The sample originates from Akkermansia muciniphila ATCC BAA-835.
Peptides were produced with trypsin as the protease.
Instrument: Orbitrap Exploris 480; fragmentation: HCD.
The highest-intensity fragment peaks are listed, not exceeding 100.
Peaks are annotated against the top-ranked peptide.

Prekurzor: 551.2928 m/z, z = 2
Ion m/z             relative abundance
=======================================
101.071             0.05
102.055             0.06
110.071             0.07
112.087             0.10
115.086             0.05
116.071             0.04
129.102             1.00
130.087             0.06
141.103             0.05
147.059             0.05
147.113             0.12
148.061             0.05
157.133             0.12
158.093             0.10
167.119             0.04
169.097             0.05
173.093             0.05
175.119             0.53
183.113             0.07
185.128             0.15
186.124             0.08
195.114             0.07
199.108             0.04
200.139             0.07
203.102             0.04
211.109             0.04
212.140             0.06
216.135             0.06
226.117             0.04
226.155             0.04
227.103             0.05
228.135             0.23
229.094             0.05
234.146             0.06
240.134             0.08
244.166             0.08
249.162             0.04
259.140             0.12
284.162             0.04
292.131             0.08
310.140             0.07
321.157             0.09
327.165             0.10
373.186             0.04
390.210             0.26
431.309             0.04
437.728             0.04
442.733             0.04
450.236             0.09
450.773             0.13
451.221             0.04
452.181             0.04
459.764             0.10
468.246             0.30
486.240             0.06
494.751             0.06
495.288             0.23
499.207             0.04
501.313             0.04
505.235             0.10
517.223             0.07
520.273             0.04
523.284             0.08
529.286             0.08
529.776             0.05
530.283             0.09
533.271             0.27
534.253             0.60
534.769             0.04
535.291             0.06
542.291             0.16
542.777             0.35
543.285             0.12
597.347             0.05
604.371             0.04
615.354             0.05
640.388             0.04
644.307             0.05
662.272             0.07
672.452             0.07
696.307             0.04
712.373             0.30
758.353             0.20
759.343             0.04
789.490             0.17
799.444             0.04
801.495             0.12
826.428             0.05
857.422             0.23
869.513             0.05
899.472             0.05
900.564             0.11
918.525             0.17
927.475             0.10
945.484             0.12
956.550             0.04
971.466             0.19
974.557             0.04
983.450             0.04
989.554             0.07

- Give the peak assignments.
  175.119: y1 +R, 390.210: y3 +NT, 505.235: y4 +D, 437.728: y7^2+ +VNR, 494.751: y8^2+ +N, 228.135: b2 +LN, 597.347: b5 +VNR, 712.373: b6 +D, 158.093: y1-17, 259.140: y2-17, 373.186: y3-17, 644.307: y5-17, 758.353: y6-17, 857.422: y7-17, 971.466: y8-17, 486.240: y8-17^2+, 211.109: b2-17, 200.139: a2, 542.291: prec-18^2+, 542.777: prec-17^2+, 112.087: Imm-R-17

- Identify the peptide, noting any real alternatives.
  LNVNRDNTR (prob. 99%)

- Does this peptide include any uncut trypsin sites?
  1 altogether: after R5.